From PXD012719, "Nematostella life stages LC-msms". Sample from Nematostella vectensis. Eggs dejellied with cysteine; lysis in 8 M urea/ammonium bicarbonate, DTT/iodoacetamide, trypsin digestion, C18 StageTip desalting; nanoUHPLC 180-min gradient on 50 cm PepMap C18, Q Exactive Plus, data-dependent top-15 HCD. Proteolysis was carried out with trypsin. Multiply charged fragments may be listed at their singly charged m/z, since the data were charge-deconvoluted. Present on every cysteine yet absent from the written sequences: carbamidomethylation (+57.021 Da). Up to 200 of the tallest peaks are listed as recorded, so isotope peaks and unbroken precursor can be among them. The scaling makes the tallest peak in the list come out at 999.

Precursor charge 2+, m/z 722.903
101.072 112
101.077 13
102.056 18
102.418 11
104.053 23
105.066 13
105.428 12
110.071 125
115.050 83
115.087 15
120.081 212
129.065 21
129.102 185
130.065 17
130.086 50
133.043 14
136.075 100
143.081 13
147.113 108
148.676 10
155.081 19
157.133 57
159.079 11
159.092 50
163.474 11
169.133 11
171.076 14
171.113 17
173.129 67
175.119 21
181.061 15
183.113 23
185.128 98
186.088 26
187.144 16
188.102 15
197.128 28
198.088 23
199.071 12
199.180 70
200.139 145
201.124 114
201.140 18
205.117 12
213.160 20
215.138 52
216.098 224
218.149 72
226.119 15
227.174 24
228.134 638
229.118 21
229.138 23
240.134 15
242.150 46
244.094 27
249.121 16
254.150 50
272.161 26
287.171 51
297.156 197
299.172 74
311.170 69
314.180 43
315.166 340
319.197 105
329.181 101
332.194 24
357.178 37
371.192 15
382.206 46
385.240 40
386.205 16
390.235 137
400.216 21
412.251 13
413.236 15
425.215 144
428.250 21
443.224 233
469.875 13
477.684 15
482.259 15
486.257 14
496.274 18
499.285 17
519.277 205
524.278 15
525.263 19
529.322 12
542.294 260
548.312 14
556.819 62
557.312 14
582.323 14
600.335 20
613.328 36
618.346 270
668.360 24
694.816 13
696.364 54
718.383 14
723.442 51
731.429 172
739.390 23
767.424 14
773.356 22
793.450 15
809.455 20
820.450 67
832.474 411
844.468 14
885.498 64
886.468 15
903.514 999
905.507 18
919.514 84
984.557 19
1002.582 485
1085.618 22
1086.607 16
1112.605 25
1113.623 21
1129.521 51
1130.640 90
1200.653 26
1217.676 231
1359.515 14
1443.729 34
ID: [Carbamyl]-ALSQVATLVEATAK
Estimated probability: 0.85
Mods: carbamylation on the N-terminus | Calculated mass: 1443.7933 Da | Matched intensity: 76% | Bonds covered: 13 of 13 | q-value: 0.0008 | Species: Nematostella vectensis
What each peak is:
  101.072 imm Q
  102.056 imm E
  115.050 b1
  129.102 y1-H2O
  130.086 y1-NH3
  147.113 y1
  171.113 internal VA
  187.144 internal TL-CO
  188.102 internal SQ-CO
  197.128 internal TL-H2O
  198.088 internal SQ-H2O
  200.139 a2
  201.124 y2-NH3
  213.160 internal LV
  215.138 internal TL
  216.098 internal SQ
  218.149 y2
  228.134 b2
  229.118 internal VE
  229.138 b2 13C
  254.150 internal VAT-H2O
  272.161 internal VAT
  287.171 a3
  297.156 b3-H2O
  299.172 internal QVA
  311.170 internal LSQ-H2O
  315.166 b3
  319.197 y3
  329.181 internal LSQ
  386.205 internal SQVA
  390.235 y4
  400.216 internal QVAT
  413.236 internal LVEA
  425.215 b4-H2O
  428.250 internal LSQV
  443.224 b4
  519.277 y5
  524.278 b5-H2O
  525.263 b5-NH3
  542.294 b5
  556.819 y11-H2O++
  557.312 y11-NH3++
  600.335 y6-H2O
  613.328 b6
  618.346 y6
  696.364 b7-H2O
  731.429 y7
  809.455 b8-H2O
  832.474 y8
  885.498 y9-H2O
  903.514 y9
  1002.582 y10
  1113.623 y11-NH3
  1130.640 y11
  1200.653 y12-NH3
  1217.676 y12